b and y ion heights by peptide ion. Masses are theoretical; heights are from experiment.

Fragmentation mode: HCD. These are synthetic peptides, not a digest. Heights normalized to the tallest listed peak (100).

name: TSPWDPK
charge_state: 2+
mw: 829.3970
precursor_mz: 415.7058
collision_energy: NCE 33
ms2:
  147.113: 20  # y_1
  189.087: 13  # b_2
  244.166: 100  # y_2
  321.666: 1  # y_5²⁺
  359.193: 6  # y_3
  545.272: 5  # y_4
  642.325: 19  # y_5
  729.357: 1  # y_6

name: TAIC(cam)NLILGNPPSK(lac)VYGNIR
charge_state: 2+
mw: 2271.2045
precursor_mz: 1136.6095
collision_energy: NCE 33
ms2:
  173.092: 4  # b_2
  175.119: 9  # y_1
  286.176: 5  # b_3
  459.267: 7  # y_4
  601.830: 6  # y_10²⁺
  622.331: 12  # y_5
  721.399: 4  # y_6
  1105.600: 10  # y_9
  1202.653: 100  # y_10
  1316.696: 14  # y_11
  1373.717: 48  # y_12
  1486.801: 39  # y_13
  1599.885: 13  # y_14
  1712.969: 3  # y_15

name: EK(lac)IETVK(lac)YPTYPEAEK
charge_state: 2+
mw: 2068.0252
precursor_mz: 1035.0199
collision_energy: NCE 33
ms2:
  147.113: 5  # y_1
  276.155: 6  # y_2
  330.166: 53  # b_2
  347.193: 12  # y_3
  443.250: 20  # b_3
  476.235: 4  # y_4
  572.293: 7  # b_4
  573.288: 100  # y_5
  736.351: 18  # y_6
  837.399: 5  # y_7
  934.452: 98  # y_8
  1097.515: 50  # y_9
  1297.631: 29  # y_10
  1396.699: 12  # y_11
  1497.747: 12  # y_12
  1626.790: 12  # y_13
  1739.874: 5  # y_14

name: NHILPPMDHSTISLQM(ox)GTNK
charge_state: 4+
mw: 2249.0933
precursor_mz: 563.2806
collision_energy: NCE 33
ms2:
  131.081: 51  # y_2²⁺
  147.113: 34  # y_1
  181.605: 12  # y_3²⁺
  252.109: 91  # b_2
  261.156: 18  # y_2
  362.203: 7  # y_3
  365.193: 100  # b_3
  419.225: 40  # y_4
  478.277: 74  # b_4
  528.258: 11  # b_9²⁺
  566.260: 41  # y_5
  571.774: 14  # b_10²⁺
  622.298: 10  # b_11²⁺
  678.840: 10  # b_12²⁺
  694.319: 17  # y_6
  722.356: 20  # b_13²⁺
  916.445: 9  # b_16²⁺